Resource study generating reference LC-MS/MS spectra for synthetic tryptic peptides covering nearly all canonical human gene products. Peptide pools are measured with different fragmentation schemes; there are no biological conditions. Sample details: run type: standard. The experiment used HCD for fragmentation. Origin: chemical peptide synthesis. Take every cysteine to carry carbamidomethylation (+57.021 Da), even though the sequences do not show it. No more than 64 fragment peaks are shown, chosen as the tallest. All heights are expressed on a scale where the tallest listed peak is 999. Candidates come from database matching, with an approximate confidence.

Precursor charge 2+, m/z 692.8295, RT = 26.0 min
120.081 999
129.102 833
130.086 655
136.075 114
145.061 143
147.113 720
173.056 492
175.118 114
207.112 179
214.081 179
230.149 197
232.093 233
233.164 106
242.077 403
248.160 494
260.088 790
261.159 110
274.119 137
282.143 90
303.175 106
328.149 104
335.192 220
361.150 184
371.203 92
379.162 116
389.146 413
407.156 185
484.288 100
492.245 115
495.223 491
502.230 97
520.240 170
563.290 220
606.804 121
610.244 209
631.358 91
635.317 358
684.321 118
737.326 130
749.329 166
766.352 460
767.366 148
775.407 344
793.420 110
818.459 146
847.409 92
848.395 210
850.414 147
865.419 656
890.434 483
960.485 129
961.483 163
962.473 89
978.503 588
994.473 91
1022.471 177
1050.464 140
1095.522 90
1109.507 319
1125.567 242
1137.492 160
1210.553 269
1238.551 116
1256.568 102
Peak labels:
F immonium	120.081
y1-H2O	129.102
y1-NH3	130.086
a2	145.061
y1	147.113
b2	173.056
y2-H2O	230.149
a3	232.093
internal FL-CO	233.164
b3-H2O	242.077
y2	248.160
b3	260.088
internal FL	261.159
y3	335.192
internal VRD	371.203
a4	379.162
b4-H2O	389.146
b4	407.156
internal LVRD	484.288
a5	492.245
y4	495.223
b5-H2O	502.230
b5	520.240
y9++	563.290
y10++	606.804
y5	610.244
y11++	635.317
parent-NH3++	684.321
y6-NH3	749.329
y6	766.352
b7	775.407
y7-H2O	847.409
y7-NH3	848.395
y7	865.419
b8	890.434
y8-H2O	960.485
y8-NH3	961.483
y8	978.503
a9	1022.471
b9	1050.464
a10	1109.507
y9	1125.567
b10	1137.492
a11	1210.553
b11	1238.551
Hits:
1) DGSFLVRDCSTK - 99%
Mods: only the fixed ones | Calculated mass: 1383.6453 Da | Precursor mass error: -0.6 ppm | Backbone bonds with an ion: 11 of 11